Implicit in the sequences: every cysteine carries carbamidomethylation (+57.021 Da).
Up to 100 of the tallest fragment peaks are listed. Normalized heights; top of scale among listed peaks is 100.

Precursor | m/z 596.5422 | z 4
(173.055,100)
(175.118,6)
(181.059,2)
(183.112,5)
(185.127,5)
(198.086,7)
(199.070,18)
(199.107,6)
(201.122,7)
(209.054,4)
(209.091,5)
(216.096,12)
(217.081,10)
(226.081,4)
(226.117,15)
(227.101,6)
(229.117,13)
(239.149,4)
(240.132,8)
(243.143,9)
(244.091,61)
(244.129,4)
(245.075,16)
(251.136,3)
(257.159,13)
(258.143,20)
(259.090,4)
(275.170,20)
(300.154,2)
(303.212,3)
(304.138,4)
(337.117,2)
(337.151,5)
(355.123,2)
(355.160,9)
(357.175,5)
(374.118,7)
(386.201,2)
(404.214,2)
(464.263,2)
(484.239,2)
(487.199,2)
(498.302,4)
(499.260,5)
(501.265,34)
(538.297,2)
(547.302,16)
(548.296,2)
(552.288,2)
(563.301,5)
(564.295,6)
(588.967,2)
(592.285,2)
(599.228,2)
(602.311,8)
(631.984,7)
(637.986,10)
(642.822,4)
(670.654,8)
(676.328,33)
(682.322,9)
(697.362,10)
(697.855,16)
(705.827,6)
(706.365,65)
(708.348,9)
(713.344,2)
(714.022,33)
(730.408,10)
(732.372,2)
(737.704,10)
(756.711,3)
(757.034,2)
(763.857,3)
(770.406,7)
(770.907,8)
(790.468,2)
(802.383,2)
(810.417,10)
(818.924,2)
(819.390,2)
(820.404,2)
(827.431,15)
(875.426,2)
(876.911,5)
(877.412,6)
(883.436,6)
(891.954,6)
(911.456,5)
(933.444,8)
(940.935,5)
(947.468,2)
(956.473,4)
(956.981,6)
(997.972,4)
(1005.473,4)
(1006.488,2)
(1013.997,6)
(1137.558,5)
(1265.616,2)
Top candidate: DGALDEENKPGRQQDKTPEQK, probability 0.99
Molecular formula: C97H159N31O39 | Error: -0.6 ppm | Matched intensity: 74% | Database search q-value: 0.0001
Labelled peaks:
- 275.170: y2
- 404.214: y3
- 501.265: y4
- 251.136: y4++
- 602.311: y5
- 730.408: y6
- 706.365: y12++
- 770.406: y13++
- 827.431: y14++
- 891.954: y15++
- 956.473: y16++
- 637.986: y16+++
- 1013.997: y17++
- 676.328: y17+++
- 714.022: y18+++
- 737.704: y19+++
- 756.711: y20+++
- 173.055: b2
- 244.091: b3
- 357.175: b4
- 705.827: b13++
- 257.159: y2-H2O
- 258.143: y2-NH3
- 386.201: y3-H2O
- 484.239: y4-NH3
- 697.362: y12-H2O++
- 697.855: y12-NH3++
- 818.924: y14-NH3++
- 883.436: y15-NH3++
- 947.468: y16-H2O++
- 1005.473: y17-NH3++
- 226.081: b3-H2O
- 216.096: a3
- 592.285: precursor-NH3++++
- 185.127: int. AL
- 199.107: int. TP
- 201.122: int. LD-CO
- 209.091: int. PE-H2O
- 217.081: int. DE-CO
- 227.101: int. PE
- 229.117: int. LD
- 243.143: int. NK
- 244.129: int. DK
- 245.075: int. DE
- 259.090: int. EE
- 300.154: int. ALD
- 337.151: int. PEQ-H2O
- 355.160: int. PEQ
- 374.118: int. DEE
- 487.199: int. LDEE
- 682.322: int. PGRQQD
- 770.907: y13++ 13C
- 956.981: y16++ 13C

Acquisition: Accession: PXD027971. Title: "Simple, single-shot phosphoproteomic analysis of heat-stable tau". Species listed for the study: Macaca mulatta and Rattus norvegicus. Heat-stable (boiled, high salt, beta-mercaptoethanol) brain lysate; DTT or TCEP reduction, iodoacetamide alkylation, trypsin digestion, C18 desalting; total or TiO2-enriched phosphopeptides; nanoAcquity C18 140 min gradient, Q Exactive Plus, top-20 DDA HCD. Enzyme used for proteolysis: trypsin.